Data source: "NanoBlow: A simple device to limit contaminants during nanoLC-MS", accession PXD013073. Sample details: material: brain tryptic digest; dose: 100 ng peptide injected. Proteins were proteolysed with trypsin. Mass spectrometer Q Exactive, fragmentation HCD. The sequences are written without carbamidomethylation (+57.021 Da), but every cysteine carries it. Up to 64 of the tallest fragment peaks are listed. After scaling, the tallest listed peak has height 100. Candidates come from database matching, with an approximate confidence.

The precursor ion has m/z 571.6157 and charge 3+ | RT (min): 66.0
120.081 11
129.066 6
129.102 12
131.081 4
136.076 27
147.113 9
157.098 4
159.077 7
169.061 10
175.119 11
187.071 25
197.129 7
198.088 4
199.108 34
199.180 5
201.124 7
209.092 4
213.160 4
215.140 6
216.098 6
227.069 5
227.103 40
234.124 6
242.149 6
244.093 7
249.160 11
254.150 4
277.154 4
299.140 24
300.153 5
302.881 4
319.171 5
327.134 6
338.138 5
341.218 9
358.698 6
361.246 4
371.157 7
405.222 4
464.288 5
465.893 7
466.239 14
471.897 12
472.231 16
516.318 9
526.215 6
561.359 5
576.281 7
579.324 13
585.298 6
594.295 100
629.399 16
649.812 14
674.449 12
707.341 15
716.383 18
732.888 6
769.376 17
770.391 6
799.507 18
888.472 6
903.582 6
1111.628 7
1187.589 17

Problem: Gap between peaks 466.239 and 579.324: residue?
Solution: Spacing 113.085 -> leucine or isoleucine (L/I), residue mass 113.084.

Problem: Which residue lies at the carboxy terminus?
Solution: Arginine [R].

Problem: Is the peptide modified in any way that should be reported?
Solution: None to report.

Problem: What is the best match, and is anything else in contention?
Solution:
1. EGLPEPSDATHLFSGR (prob. 0.99)

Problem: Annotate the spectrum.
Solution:
175.119 y1
319.171 y3
466.239 y4
579.324 y5
716.383 y6
358.698 y6 2+
888.472 y8
1187.589 y11
594.295 y11 2+
707.341 y13 2+
471.897 y13 3+
187.071 b2
300.153 b3
585.298 y11-H2O 2+
649.812 y12-H2O 2+
169.061 b2-H2O
159.077 a2
371.157 int. PSDA
526.215 int. PEPSD
120.081 immonium F
472.231 y13 3+ isotope